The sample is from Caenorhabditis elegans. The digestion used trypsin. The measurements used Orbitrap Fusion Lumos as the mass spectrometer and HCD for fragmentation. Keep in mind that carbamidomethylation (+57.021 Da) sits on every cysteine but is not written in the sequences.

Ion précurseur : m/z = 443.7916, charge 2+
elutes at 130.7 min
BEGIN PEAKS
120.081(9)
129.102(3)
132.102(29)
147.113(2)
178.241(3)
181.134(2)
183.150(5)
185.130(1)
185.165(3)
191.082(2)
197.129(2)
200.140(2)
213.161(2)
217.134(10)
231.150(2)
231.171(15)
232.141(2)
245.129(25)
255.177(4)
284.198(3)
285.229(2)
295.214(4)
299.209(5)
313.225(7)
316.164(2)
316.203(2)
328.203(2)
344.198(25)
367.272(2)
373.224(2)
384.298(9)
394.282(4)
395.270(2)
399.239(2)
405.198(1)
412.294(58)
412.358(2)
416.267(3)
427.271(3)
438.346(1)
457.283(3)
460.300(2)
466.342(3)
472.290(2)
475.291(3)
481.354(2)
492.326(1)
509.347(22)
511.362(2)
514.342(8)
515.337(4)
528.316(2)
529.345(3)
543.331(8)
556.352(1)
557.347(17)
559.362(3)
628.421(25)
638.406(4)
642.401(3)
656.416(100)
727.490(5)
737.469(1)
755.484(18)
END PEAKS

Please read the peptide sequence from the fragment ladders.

Charge 2+ and m/z 443.7916 put the neutral mass of the precursor at 885.569 Da.

y-ion ladder, read starting at the C-terminus, from H2O plus a proton (19.018):
y1 132.102: +113.084 = L/I
y2 231.171: +99.069 = V
y4 475.291: +244.120 = a gap, perhaps F + P, or L/I + M
What is left from the last y ion to MH+: 411.28 = residues not identified by this step

Take a proton (1.007) as the start and read the b series from the N-terminus:
b2 200.140: +199.133 = a gap, perhaps A + K
b3 313.225: +113.085 = L/I
b4 412.294: +99.069 = V
b5 509.347: +97.053 = P
b6 656.416: +147.069 = F
b7 755.484: +99.068 = V
End of the b ladder to MH+ - H2O: 113.08 = L/I

The steps fix <gap 199.133>LVPFVL, where a mass stands for residues that they leave open. L stands for leucine or isoleucine, which have the same mass.

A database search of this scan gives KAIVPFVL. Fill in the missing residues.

The gap of 199.133 is KA, calculated 199.132.
Total: 885.569 Da calculated, 885.569 Da from the precursor.

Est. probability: 99%
Ions assigned:
120.081  imm(F)
132.102  y1
185.130  int. AI
197.129  int. VP
200.140  b2
213.161  y2-H2O
217.134  int. PF-CO
231.171  y2
245.129  int. PF
255.177  b5^2
284.198  int. AIV
285.229  a3
295.214  b3-H2O
313.225  b3
344.198  int. VPF
384.298  a4
394.282  b4-H2O
395.270  b4-NH3
412.294  b4
457.283  y4-H2O
475.291  y4
481.354  a5
509.347  b5
628.421  a6
638.406  b6-H2O
656.416  b6
727.490  a7
737.469  b7-H2O
755.484  b7